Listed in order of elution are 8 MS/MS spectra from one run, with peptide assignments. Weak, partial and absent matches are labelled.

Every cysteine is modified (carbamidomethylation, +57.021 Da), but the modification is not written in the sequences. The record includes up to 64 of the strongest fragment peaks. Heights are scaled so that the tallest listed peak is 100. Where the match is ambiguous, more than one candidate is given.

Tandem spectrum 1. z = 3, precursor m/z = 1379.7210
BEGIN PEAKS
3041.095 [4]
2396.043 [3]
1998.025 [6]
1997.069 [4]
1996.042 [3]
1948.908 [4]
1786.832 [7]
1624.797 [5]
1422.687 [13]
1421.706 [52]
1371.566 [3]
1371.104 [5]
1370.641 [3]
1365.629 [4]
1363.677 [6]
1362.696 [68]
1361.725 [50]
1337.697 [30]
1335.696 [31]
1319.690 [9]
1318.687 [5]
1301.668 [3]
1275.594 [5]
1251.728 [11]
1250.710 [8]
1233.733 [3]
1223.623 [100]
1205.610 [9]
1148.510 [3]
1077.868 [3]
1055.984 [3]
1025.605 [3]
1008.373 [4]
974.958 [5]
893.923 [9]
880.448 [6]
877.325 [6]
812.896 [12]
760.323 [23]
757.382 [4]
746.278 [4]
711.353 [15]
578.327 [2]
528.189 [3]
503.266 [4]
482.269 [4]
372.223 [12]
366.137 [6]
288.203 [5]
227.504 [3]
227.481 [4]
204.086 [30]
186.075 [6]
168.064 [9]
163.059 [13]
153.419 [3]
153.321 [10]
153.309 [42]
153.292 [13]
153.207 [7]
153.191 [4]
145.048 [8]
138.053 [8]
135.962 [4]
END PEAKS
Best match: no confident match

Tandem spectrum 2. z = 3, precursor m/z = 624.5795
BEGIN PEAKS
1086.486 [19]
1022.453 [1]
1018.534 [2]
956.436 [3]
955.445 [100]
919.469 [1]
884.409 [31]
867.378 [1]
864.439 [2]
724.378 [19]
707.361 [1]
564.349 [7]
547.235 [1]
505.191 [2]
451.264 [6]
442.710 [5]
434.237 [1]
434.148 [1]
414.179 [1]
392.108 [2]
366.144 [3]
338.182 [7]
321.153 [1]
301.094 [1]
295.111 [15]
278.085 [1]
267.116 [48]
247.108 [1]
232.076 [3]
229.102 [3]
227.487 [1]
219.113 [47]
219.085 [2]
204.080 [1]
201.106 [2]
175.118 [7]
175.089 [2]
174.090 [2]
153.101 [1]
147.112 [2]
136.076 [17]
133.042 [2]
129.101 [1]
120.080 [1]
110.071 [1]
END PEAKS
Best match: not identified
A peptide near this m/z would explain some peaks: YMACCLLYR, 2+, precursor 625.28. Ions: 175.118 is y1+ | 295.111 is b2+ | 338.182 is y2+ | 451.264 is y3+ | 564.349 is y4+ | 724.378 is y5+ | 884.409 is y6+ | 955.445 is y7+ | 1086.486 is y8+

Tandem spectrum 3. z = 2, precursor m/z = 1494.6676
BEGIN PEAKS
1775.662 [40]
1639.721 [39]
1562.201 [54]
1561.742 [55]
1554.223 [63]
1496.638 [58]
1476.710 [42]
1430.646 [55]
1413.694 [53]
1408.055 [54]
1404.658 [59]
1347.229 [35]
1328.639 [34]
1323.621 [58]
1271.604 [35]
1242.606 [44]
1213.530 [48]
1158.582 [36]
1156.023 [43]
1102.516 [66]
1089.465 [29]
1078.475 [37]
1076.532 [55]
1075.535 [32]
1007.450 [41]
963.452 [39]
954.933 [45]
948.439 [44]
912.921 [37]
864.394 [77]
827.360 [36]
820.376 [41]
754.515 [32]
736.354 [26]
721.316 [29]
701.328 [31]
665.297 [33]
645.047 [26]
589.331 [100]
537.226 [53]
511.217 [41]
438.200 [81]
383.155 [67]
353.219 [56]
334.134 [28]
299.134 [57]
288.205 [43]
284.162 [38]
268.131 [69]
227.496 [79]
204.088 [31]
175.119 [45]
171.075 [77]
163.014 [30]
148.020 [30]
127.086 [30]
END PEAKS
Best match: no confident match

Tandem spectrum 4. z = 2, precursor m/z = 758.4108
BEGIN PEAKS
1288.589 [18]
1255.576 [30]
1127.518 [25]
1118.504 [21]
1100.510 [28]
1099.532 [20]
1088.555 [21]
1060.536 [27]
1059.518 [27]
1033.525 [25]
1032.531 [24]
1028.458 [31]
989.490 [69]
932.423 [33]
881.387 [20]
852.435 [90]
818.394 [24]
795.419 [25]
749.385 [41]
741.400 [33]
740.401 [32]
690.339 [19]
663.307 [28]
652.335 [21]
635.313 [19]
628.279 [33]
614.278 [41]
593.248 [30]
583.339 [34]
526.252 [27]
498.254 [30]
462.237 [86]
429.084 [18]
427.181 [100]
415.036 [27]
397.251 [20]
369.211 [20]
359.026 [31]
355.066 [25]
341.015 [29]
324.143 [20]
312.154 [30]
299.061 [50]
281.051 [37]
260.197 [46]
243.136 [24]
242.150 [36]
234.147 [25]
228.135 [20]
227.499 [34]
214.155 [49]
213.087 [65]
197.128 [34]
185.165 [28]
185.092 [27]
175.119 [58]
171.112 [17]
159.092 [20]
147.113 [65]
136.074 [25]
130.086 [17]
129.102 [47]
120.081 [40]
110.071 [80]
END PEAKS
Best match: QILESELQIPMSK - 0.65
Ions assigned: 129.102 is y1-H2O+ | 130.086 is y1-NH3+ | 147.113 is y1+ | 214.155 is a2+ | 234.147 is y2+ | 242.150 is b2+ | 462.237 is y4+ | 795.419 is b7-H2O+ | 1032.531 is y9+ | 1033.525 is y9+ iso1

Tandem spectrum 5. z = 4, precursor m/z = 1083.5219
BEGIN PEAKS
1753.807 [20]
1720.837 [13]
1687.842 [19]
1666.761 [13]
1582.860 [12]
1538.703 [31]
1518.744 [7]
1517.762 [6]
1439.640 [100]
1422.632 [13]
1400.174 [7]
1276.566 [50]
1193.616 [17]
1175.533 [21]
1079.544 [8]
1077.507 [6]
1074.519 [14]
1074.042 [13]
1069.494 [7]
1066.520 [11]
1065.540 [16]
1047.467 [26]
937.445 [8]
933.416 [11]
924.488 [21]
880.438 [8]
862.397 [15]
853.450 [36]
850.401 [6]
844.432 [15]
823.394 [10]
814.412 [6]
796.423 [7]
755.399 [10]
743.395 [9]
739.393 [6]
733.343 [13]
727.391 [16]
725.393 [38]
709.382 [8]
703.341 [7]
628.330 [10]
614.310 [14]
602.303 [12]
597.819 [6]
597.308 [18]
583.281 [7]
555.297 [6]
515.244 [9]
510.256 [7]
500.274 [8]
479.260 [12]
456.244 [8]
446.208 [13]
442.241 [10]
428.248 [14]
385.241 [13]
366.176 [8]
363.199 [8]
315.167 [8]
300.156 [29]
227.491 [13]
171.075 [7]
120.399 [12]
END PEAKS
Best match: no confident match

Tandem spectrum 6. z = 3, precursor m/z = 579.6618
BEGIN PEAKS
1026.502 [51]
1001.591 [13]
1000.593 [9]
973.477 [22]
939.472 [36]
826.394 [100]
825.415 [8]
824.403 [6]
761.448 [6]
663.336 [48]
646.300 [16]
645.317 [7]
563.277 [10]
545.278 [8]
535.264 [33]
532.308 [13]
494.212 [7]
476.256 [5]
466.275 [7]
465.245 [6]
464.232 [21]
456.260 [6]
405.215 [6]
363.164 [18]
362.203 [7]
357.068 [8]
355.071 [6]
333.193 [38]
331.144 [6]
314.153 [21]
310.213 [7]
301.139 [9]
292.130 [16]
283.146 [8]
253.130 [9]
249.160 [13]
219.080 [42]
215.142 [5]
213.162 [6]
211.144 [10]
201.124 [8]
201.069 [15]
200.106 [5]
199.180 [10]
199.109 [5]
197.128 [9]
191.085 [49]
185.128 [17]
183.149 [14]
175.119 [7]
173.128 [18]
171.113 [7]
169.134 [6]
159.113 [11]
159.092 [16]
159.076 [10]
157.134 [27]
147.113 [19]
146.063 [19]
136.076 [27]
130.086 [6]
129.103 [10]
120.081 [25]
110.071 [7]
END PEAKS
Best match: unidentified

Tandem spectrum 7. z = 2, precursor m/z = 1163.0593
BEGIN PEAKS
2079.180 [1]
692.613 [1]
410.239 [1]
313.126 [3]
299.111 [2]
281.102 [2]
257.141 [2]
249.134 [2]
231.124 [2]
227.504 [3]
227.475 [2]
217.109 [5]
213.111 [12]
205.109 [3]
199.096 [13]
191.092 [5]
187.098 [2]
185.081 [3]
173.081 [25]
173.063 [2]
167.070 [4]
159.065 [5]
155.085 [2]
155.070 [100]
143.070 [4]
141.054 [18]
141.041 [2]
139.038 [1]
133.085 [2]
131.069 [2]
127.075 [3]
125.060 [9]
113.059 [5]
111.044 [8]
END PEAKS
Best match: no peptide assigned

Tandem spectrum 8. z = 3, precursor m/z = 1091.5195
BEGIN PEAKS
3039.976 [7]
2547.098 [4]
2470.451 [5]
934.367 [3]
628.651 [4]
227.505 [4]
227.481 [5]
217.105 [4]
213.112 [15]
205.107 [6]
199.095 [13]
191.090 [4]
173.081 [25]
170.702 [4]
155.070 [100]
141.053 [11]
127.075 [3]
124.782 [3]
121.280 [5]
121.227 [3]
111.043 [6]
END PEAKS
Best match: not identified

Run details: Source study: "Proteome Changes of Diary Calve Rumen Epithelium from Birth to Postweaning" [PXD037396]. Organism of origin: Bos taurus. Sample details: strain: Holstein; material: rumen epithelium. Protein cleavage by trypsin. Tandem mass spectra were obtained on Q Exactive HF by means of HCD fragmentation.